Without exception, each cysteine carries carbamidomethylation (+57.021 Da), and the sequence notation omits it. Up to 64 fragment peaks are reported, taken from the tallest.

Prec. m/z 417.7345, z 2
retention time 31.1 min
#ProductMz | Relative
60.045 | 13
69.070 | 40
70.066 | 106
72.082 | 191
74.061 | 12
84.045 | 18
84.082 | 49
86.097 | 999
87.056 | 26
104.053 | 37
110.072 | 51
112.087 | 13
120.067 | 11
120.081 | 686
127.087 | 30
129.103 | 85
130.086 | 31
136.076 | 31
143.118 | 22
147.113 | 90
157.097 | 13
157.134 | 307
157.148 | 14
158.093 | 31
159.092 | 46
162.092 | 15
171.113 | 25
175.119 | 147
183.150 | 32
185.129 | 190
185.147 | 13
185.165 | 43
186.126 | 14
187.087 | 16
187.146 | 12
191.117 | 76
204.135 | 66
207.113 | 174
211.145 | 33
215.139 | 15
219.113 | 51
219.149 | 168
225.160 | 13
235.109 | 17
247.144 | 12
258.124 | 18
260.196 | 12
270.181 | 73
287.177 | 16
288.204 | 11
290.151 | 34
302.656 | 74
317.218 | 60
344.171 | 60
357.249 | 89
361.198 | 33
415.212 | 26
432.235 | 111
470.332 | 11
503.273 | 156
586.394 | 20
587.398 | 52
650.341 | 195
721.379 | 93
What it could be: {"IAFAAWR": 0.99}
Modifications: none
Molecular formula: C41H59N11O8
Theoretical neutral mass: 833.4548 Da
Matched intensity: 63%
Bond coverage: 6 of 6
Protein: tRNA (cytosine(34)-C(5))-methyltransferase (EmuJ_000210000, A0A087W1D2)
Position in protein: 673-679
Order taken from the database: none
Explained peaks: 86.097 [immonium L/I], 112.087 [immonium R-NH3], 120.081 [immonium F], 157.134 [a2], 158.093 [y1-NH3], 159.092 [immonium W], 175.119 [y1], 185.129 [b2], 191.117 [int(AF-CO)], 219.113 [int(AF)], 258.124 [int(AW)], 290.151 [int(AFA)], 344.171 [y2-NH3], 361.198 [y2], 415.212 [y3-NH3], 432.235 [y3], 503.273 [y4], 650.341 [y5], 721.379 [y6]

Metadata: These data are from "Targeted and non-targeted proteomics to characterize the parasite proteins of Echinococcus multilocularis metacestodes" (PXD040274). organism=Echinococcus multilocularis. The enzyme used for digestion was trypsin. Ions fragmented via HCD.